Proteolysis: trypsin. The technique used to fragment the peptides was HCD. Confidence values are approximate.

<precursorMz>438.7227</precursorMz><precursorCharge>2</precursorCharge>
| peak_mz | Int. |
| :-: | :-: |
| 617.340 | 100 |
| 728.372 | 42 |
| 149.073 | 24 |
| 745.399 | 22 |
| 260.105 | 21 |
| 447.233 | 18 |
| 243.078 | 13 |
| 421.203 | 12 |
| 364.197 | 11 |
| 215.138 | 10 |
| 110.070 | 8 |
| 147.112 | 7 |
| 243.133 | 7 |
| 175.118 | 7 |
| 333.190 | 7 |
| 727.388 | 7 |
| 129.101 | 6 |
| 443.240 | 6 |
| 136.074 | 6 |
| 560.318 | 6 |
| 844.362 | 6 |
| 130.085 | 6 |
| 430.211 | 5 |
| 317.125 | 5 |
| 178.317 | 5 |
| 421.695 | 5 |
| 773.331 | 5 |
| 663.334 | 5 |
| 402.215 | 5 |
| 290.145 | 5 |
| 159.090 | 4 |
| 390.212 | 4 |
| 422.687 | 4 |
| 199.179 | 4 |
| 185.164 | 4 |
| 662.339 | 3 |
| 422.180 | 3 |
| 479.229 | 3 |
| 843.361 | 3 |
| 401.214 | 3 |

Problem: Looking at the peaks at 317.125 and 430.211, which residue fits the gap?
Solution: The gap comes to 113.086. The residue that fits is leucine or isoleucine (L/I), residue mass 113.084.

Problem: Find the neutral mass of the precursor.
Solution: 875.431 Da = 2 × (m/z − 1.00728).

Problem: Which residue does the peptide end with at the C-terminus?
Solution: The residue is lysine (K).

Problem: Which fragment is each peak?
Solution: 147.11 y1, 333.19 y2, 390.21 y3, 447.23 y4, 560.32 y5, 617.34 y6, 745.40 y7, 260.11 b2, 317.13 b3, 430.21 b4, 129.10 y1-H2O, 130.09 y1-NH3, 728.37 y7-NH3, 243.08 b2-NH3, 402.22 a4, 159.09 imm(W)

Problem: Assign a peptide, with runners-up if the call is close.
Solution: MQGLGGWK, very high